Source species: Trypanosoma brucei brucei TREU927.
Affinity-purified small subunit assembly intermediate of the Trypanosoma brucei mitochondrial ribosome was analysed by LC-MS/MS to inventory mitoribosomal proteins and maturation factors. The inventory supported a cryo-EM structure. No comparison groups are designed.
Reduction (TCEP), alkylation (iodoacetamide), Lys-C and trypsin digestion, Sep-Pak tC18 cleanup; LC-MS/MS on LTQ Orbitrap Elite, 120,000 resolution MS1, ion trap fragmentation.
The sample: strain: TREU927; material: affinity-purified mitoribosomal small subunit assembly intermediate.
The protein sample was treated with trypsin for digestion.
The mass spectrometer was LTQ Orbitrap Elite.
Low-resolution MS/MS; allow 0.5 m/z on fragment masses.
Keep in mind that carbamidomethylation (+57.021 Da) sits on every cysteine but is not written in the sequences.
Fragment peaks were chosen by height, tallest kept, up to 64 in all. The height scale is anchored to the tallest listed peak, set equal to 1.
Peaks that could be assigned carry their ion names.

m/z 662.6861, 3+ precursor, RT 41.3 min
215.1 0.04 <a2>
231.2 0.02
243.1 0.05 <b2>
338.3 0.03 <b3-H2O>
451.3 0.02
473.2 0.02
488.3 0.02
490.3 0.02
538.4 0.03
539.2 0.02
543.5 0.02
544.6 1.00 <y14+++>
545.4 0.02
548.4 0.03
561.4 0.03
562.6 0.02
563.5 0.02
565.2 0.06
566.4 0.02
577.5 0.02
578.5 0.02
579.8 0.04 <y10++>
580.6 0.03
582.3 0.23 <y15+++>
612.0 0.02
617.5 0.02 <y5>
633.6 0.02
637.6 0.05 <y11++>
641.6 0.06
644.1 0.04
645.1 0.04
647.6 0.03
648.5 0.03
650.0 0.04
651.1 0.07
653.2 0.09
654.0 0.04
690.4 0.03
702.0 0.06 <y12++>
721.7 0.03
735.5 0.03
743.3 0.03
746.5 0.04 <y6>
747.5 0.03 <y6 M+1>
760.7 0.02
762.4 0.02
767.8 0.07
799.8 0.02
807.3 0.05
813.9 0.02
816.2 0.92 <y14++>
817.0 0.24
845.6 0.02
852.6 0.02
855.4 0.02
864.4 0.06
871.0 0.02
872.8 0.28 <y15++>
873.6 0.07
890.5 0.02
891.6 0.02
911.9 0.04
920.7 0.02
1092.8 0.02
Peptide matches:
* EILPMEDGKKVEEVLEK - 99%
Modified residues: none; Elemental formula: C87H148N20O30S; Theoretical neutral mass: 1985.0391 Da; Precursor mass error: -1.3 ppm; Intensity explained: 61%; Backbone bonds with an ion: 7 of 16; Protein match: 39S ribosomal protein L28, mitochondrial (Tb06.4F7.280, Q586A2); Position in protein: 187-203; Taxon: Trypanosoma brucei; Precursor neutral mass: 1985.036 Da; Order not fixed by the main ion series: E1-I2, P4-M5, G8-V11, E13-K17